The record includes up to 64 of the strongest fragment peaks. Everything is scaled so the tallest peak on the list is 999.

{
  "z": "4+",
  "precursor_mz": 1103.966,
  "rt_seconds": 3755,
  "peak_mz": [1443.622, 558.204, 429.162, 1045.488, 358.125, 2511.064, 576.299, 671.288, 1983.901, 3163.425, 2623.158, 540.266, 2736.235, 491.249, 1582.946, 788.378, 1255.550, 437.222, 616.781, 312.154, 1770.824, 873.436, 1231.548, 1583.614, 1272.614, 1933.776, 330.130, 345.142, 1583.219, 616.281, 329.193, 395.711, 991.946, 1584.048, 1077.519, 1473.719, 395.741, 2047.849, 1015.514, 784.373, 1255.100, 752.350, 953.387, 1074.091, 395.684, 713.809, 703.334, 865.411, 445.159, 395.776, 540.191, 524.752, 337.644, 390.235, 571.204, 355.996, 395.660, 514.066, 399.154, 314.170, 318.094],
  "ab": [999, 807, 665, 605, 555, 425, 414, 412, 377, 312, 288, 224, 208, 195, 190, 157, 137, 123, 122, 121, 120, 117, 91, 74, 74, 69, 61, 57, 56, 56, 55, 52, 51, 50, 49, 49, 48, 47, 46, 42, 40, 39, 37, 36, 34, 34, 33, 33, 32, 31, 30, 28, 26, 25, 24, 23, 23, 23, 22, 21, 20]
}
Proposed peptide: TQDSDM(ox)DGLLNHVDEDDDNDGIPDVLDPDAN(deam)GDGIPDC(cam)RR [55%]; other [45%]
Neutral mass: 4411.835 Da
Annotation:
* 312.154 = int. PDV
* 318.094 = int. DSD
* 345.142 = b3
* 399.154 = int. DPDA
* 437.222 = y7^2
* 491.249 = y3
* 540.266 = int. PDVLD
* 571.204 = int. PDAN(deam)GD
* 616.281 = y11^2
* 703.334 = y5
* 713.809 = y13-NH3^2
* 873.436 = y7
* 991.946 = y18^2
* 1045.488 = y9
* 1231.548 = y11
* 1443.622 = y13
* 1770.824 = y16

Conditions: This one is from Schistosoma mansoni. Sample details: material: esophageal fragment; time: adult, 45 days after mouse infection. The proteins underwent trypsin digestion.